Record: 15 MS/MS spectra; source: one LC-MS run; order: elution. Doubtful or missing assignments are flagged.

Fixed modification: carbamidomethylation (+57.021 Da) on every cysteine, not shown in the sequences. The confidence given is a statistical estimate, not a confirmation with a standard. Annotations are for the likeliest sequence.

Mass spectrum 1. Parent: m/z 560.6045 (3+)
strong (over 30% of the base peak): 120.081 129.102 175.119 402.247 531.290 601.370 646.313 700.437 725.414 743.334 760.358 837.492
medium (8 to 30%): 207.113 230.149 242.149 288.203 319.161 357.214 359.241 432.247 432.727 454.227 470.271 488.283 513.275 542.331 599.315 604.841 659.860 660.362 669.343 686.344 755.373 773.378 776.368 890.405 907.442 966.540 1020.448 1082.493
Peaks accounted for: 175.119 y1 +R, 288.203 y2 +L, 402.247 y3 +N, 531.290 y4 +E, 646.313 y5 +D, 760.358 y6 +N, 470.271 b5, 599.315 b6 +E, 686.344 b7 +S, 773.378 b8 +S, 513.275 y4-18, 743.334 y6-17, 890.405 y7-17, 755.373 b8-18, 120.081 immonium F
Peptide call: VKGNAESSFNDENLR (98%)
Mass error: +0.4 ppm; Matched intensity: 48%; From protein: Cytochrome P450 2D10 (Cyp2d10, P24456); Protein positions: 285-299; Organism: Mus musculus; Precursor neutral mass: 1678.792 Da

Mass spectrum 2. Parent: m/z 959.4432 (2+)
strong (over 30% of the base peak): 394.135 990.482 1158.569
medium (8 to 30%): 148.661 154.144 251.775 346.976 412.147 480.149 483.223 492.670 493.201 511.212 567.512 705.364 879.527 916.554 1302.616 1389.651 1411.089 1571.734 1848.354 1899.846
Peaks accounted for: 990.482 y10, 1158.569 y12 +PA, 1302.616 y14 +GS, 1389.651 y15 +S, 412.147 b5-18, 511.212 b6-18
Peptide call: [-17.0265]-QGSSSVSGSPAPSTSGTSTPR (90%)
Mass error: +0.3 ppm; Matched intensity: 47%; From protein: Voltage-dependent P/Q-type calcium channel subunit alpha-1A (Cacna1a, P97445); Protein positions: 2212-2232; Organism: Mus musculus; Precursor neutral mass: 1916.872 Da

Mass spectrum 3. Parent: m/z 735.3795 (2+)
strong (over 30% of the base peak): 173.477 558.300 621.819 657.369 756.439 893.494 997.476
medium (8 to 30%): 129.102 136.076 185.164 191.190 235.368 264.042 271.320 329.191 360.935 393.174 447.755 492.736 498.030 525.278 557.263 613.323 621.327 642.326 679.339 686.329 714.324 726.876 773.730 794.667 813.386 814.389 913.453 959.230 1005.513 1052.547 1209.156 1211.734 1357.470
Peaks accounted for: 329.191 y3 +PGR, 558.300 y6 +AGT, 657.369 y7 +V, 756.439 y8 +V, 893.494 y9 +H, 621.327 y12^2 +YGQ, 714.324 b6, 813.386 b7 +V, 686.329 a6, 726.876 prec-17^2, 136.076 immonium Y
Peptide call: LDYGQHVVAGTPGR (90%)
Mass error: +1.5 ppm; Matched intensity: 39%; Precursor neutral mass: 1468.744 Da

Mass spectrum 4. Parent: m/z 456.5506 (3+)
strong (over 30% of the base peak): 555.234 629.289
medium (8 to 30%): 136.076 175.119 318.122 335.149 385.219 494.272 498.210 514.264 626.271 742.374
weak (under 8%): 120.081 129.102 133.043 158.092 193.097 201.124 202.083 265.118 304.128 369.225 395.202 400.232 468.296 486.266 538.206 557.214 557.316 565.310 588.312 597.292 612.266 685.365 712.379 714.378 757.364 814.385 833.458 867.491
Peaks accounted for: 175.119 y1 +R, 335.149 y2 +C, 498.210 y3 +Y, 555.234 y4 +G, 626.271 y5 +A, 385.219 b3 +RLD, 514.264 b4 +E, 629.289 b5 +D, 742.374 b6 +L, 158.092 y1-17, 318.122 y2-17, 538.206 y4-17, 612.266 b5-17, 486.266 a4, 714.378 a6, 133.043 immonium C(cam), 136.076 immonium Y
Peptide call: RLDEDLAGYCR (99%)
Mass error: +0.0 ppm; Matched intensity: 75%; From protein: 2',3'-cyclic-nucleotide 3'-phosphodiesterase (Cnp, P16330); Protein positions: 102-112; Organism: Mus musculus; Precursor neutral mass: 1366.630 Da

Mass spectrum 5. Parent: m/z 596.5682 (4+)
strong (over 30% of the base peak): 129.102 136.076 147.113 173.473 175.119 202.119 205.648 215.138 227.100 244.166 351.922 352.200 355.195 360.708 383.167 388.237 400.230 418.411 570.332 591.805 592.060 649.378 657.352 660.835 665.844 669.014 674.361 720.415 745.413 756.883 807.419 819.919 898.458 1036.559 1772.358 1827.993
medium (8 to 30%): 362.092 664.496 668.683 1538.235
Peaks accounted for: 147.113 y1 +K, 244.166 y2 +P, 745.413 y7, 1036.559 y9 +YQ, 660.835 y11^2 +HF, 649.378 b6, 720.415 b7 +A, 360.708 b7^2, 674.361 b12^2, 819.919 b14^2 +YQ, 129.102 y1-18, 355.195 y3-17, 352.200 b7-17^2, 665.844 b12-17^2, 592.060 prec-18^4, 215.138 TL internal, 136.076 immonium Y
Peptide call: LRAPPNATLEHFYQTSGKQPK (90%)
Mass error: -0.3 ppm; Matched intensity: 50%; From protein: Ceramide synthase 2 (Cers2, Q924Z4); Protein positions: 76-96; Organism: Mus musculus; Precursor neutral mass: 2382.244 Da

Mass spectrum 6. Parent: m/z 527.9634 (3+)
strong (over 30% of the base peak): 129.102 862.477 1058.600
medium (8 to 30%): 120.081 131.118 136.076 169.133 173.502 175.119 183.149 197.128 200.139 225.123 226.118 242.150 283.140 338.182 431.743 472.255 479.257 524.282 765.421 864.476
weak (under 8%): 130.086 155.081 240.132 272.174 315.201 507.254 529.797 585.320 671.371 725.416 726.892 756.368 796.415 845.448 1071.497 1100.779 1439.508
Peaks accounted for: 175.119 y1 +R, 338.182 y2 +Y, 765.421 y6, 862.477 y7 +P, 431.743 y7^2, 1058.600 y9 +PV, 242.150 b2 +IQ, 524.282 b5 +GPQ, 845.448 y7-17, 585.320 y10-17^2, 225.123 b2-17, 507.254 b5-17, 155.081 GP internal, 169.133 PV-28 internal, 197.128 PV internal, 226.118 PQ internal, 283.140 QGP internal, 136.076 immonium Y
Peptide call: IQGPQPVPGEIKYR (90%)
Mass error: +0.6 ppm; Matched intensity: 65%; From protein: Mitochondrial 2-oxodicarboxylate carrier (Slc25a21, Q8BZ09); Protein positions: 234-247; Organism: Mus musculus; Precursor neutral mass: 1580.868 Da

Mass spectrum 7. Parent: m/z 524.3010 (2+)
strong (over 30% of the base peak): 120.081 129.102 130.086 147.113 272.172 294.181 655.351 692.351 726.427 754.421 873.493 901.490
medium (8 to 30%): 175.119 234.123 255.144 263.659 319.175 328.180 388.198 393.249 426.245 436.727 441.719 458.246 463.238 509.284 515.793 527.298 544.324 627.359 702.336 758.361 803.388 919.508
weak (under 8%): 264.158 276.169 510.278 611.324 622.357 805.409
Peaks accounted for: 147.113 y1 +K, 294.181 y2 +F, 393.249 y3 +V, 527.298 b4, 655.351 b5 +Q, 328.180 b5^2, 754.421 b6 +V, 901.490 b7 +F, 129.102 y1-18, 130.086 y1-17, 276.169 y2-18, 509.284 b4-18, 255.144 b4-18^2, 319.175 b5-18^2, 627.359 a5, 726.427 a6, 873.493 a7, 515.793 prec-17^2, 120.081 immonium F
Peptide call: QRELQVFK (95%)
Mass error: +0.2 ppm; Matched intensity: 71%; From protein: GTPase IMAP family member 8 (Gimap8, Q75N62); Protein positions: 215-222; Organism: Mus musculus; Precursor neutral mass: 1046.587 Da

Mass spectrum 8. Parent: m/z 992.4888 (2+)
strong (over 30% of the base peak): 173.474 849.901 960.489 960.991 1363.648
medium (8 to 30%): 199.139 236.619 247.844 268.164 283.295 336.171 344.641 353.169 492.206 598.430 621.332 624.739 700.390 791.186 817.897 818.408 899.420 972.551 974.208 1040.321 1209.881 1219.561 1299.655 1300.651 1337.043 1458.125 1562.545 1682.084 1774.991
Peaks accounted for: 1363.648 y13, 849.901 y16^2 +PTH, 621.332 b6, 1219.561 b12, 268.164 b3-18, 700.390 b7-18, 960.489 prec-64^2
Peptide call: VSVPTHPDDVGDASLTM[+15.9949]VK (60%)
Precursor neutral mass: 1982.963 Da

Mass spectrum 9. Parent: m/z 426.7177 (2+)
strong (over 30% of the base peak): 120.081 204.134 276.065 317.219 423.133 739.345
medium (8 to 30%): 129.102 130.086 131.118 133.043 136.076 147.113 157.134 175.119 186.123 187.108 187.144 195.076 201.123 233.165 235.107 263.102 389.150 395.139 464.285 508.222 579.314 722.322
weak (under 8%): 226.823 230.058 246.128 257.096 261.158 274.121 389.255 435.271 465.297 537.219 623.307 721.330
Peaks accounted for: 147.113 y1 +K, 204.134 y2 +G, 317.219 y3 +L, 464.285 y4 +F, 579.314 y5 +D, 739.345 y6 +C, 274.121 b2 +IC, 389.150 b3 +D, 129.102 y1-18, 130.086 y1-17, 186.123 y2-18, 187.108 y2-17, 721.330 y6-18, 722.322 y6-17, 246.128 a2, 233.165 FL-28 internal, 235.107 DF-28 internal, 261.158 FL internal, 263.102 DF internal, 276.065 CD internal, 423.133 CDF internal, 120.081 immonium F, 133.043 immonium C(cam)
Peptide call: ICDFLGK (99%)
Mass error: -0.3 ppm; Matched intensity: 77%; Precursor neutral mass: 851.421 Da

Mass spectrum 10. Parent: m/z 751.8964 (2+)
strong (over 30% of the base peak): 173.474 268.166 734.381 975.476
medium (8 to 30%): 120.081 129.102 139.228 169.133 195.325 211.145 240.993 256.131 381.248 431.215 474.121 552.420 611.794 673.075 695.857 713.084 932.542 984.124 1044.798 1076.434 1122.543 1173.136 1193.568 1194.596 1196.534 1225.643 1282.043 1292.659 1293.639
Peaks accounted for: 734.381 y7, 975.476 y10 +PSG, 1122.543 y11 +F, 1193.568 y12 +A, 1292.659 y13 +V, 211.145 b2 +IP, 381.248 b4 +VA, 129.102 y1-18, 268.166 PVA internal, 120.081 immonium F
Peptide call: IPVAFPSGDANSLSK (90%)
Mass error: +0.4 ppm; Matched intensity: 47%; From protein: DmX-like protein 2 (Dmxl2, Q8BPN8); Protein positions: 546-560; Organism: Mus musculus; Precursor neutral mass: 1501.778 Da

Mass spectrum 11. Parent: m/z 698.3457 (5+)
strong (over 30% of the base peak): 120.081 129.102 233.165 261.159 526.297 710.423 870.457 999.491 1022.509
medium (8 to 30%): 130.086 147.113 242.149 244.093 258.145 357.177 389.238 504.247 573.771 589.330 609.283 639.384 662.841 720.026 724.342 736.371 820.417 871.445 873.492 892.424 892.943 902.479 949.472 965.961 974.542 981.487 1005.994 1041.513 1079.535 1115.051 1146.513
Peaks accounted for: 147.113 y1 +K, 389.238 y3 +LE, 526.297 y4 +H, 639.384 y5 +L, 710.423 y6 +A, 870.457 y7 +C, 999.491 y8 +E, 1146.513 y9 +M[+15.9949], 573.771 y9^2, 609.283 y10^2 +A, 261.159 b2 +IF, 1022.509 b17^2, 129.102 y1-18, 130.086 y1-17, 258.145 y2-18, 981.487 y8-18, 233.165 a2, 242.149 LQ internal, 244.093 QD internal, 357.177 LQD internal, 504.247 FLQD internal, 120.081 immonium F
Peptide call: IFLQDIKKPDRDDWESGLNAM[+15.9949]ECALHLEK (90%)
Mass error: +0.3 ppm; Matched intensity: 67%; From protein: Ferritin heavy chain (Fth1, P09528); Protein positions: 81-109; Organism: Mus musculus; Precursor neutral mass: 3486.692 Da

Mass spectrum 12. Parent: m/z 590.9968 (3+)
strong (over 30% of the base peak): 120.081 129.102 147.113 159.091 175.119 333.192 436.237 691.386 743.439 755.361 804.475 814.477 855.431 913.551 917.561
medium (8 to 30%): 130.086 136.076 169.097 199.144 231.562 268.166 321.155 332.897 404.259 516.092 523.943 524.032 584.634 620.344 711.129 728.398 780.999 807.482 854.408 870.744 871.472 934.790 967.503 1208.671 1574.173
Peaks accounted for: 175.119 y1 +R, 404.259 y3 +TK, 691.386 y5 +TW, 804.475 y6 +I, 917.561 y7 +L, 755.361 b7, 967.503 b9 +VL, 159.091 immonium W
Peptide call: [-17.0265]-QSKIDEAVLITWTKR (90%)
Mass error: +0.6 ppm; Matched intensity: 31%; From protein: Hexokinase-1 (Hk1, P17710); Protein positions: 216-230; Organism: Mus musculus; Precursor neutral mass: 1769.969 Da

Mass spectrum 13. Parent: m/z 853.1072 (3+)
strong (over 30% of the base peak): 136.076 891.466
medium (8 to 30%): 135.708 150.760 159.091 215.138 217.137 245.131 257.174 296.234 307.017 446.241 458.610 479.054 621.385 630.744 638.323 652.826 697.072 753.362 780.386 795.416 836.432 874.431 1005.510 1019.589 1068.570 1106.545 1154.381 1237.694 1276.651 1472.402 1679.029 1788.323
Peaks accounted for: 638.323 y5, 891.466 y8 +PGV, 446.241 y8^2, 1005.510 y9 +N, 215.138 b2 +IT, 1106.545 b10, 1276.651 b12 +LG, 136.076 immonium Y
Peptide call: ITYRDGLTGELGYLNPGVFTQSR (90%)
Mass error: +1.0 ppm; Matched intensity: 45%; From protein: Vitamin K-dependent gamma-carboxylase (Ggcx, Q9QYC7); Protein positions: 413-435; Organism: Mus musculus; Precursor neutral mass: 2556.300 Da

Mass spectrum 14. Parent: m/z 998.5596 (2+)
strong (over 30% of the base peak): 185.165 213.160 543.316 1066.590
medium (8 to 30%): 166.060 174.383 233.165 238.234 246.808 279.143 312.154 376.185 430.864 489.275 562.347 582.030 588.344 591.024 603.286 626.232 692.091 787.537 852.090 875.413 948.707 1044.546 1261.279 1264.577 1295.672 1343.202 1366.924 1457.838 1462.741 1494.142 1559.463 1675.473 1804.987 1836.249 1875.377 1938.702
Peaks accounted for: 543.316 y5, 1066.590 y10, 213.160 b2 +VI, 588.344 b5 +LFD, 185.165 a2, 376.185 LFD internal, 489.275 ILFD internal
Peptide call: VILFDITQPAQNLPEGIK (90%)
Mass error: +0.3 ppm; Matched intensity: 34%; From protein: Short-chain dehydrogenase/reductase family 42E member 1 (Sdr42e1, Q9D665); Protein positions: 35-52; Organism: Mus musculus; Precursor neutral mass: 1995.105 Da

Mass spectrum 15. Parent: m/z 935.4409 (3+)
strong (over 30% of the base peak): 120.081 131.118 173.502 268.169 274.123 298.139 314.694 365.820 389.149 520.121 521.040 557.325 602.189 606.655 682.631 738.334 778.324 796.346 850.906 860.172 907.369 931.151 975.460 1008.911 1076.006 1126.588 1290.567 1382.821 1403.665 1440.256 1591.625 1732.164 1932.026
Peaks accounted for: 778.324 y6, 907.369 y7 +E, 1290.567 y11, 1403.665 y12 +L, 850.906 y15^2 +PEA, 274.123 b2 +IC, 389.149 b3 +D, 975.460 b9, 298.139 PEA internal, 120.081 immonium F
Peptide call: ICDPGLTAFEPEALGNLVEGM[+15.9949]DFHR (90%)
Mass error: +2.3 ppm; Matched intensity: 31%; From protein: Calcium/calmodulin-dependent protein kinase type II subunit delta (Camk2d, Q6PHZ2); Protein positions: 372-396; Organism: Mus musculus; Precursor neutral mass: 2803.301 Da

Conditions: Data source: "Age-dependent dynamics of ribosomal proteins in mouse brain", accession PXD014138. Sample organism: Mus musculus. Experimental condition: strain: CD-1 IGS. Digest: trypsin. The spectra were recorded on Orbitrap Fusion.